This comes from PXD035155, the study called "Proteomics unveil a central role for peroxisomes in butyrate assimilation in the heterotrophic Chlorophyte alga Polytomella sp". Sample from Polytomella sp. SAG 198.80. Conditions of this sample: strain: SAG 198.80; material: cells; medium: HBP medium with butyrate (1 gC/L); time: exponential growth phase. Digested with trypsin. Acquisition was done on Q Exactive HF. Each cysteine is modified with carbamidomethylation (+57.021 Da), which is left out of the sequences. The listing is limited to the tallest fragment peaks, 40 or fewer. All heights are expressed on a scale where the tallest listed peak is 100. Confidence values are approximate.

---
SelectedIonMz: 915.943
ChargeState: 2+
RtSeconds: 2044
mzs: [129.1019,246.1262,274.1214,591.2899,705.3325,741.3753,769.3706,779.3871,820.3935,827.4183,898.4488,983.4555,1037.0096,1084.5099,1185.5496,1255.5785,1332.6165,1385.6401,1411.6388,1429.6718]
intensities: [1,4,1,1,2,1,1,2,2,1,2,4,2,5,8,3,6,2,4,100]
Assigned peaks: y7+ at 820.3935 | y8+ +Y at 983.4555 | y9+ +T at 1084.5099 | y10+ +T at 1185.5496 | y11+ +F at 1332.6165 | y12+ +P at 1429.6718 | y13++ +K at 779.3871 | b2+ +CL at 274.1214 | y14-NH3++ at 827.4183 | b12-NH3+ at 1411.6388 | a2+ at 246.1262
Sequence: CLKPFTTYSLGCLDR (0.99)
Modifications: only the fixed ones; Formula: C80H127N21O24S2; Monoisotopic mass: 1829.8804 Da; Matched intensity: 90%; Bonds covered: 7 of 14; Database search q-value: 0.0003; Observed mass: 1829.871 Da; Residues whose order the peaks leave open: C1-L2, S9-R15